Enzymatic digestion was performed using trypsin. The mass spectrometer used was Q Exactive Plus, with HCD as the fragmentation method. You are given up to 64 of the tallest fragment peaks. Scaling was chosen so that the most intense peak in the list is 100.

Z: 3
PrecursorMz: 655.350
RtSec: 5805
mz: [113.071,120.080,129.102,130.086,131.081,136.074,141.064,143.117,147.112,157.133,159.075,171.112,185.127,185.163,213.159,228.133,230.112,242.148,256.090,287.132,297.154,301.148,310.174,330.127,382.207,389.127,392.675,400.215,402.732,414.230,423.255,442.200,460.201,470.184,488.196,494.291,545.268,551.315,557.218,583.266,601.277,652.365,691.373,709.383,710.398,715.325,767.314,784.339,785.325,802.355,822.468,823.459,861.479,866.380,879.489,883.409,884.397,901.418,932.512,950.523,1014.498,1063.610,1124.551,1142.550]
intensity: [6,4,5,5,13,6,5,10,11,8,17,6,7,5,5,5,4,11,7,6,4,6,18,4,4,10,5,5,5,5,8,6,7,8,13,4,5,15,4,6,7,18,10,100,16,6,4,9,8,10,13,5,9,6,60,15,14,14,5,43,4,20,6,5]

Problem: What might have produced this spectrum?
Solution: GTDDVLNSVIAGLGTGALYK
ID confidence: almost certain

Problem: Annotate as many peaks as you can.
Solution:
* 129.102 = y1-H2O
* 130.086 = y1-NH3
* 131.081 = a2
* 136.074 = imm(Y)
* 141.064 = b2-H2O
* 143.117 = int GL-CO
* 147.112 = y1
* 157.133 = int IA-CO
* 159.075 = b2
* 171.112 = int GL
* 185.127 = int IA
* 185.163 = int VL-CO
* 213.159 = int VL
* 228.133 = int LN
* 230.112 = int TGA
* 242.148 = int IAG
* 256.090 = b3-H2O
* 287.132 = int GTGA
* 301.148 = int NSV
* 310.174 = y2
* 330.127 = int DDV
* 389.127 = b4
* 402.732 = y8-H2O²⁺
* 414.230 = int VLNS
* 423.255 = y3
* 460.201 = a5
* 470.184 = b5-H2O
* 488.196 = b5
* 494.291 = y4
* 551.315 = y5
* 583.266 = b6-H2O
* 601.277 = b6
* 652.365 = y6
* 691.373 = y7-H2O
* 709.383 = y7
* 715.325 = b7
* 784.339 = b8-H2O
* 785.325 = b8-NH3
* 802.355 = b8
* 822.468 = y8
* 861.479 = y9-H2O
* 879.489 = y9
* 883.409 = b9-H2O
* 884.397 = b9-NH3
* 901.418 = b9
* 932.512 = y10-H2O
* 950.523 = y10
* 1014.498 = b10
* 1063.610 = y11
* 1124.551 = b12-H2O
* 1142.550 = b12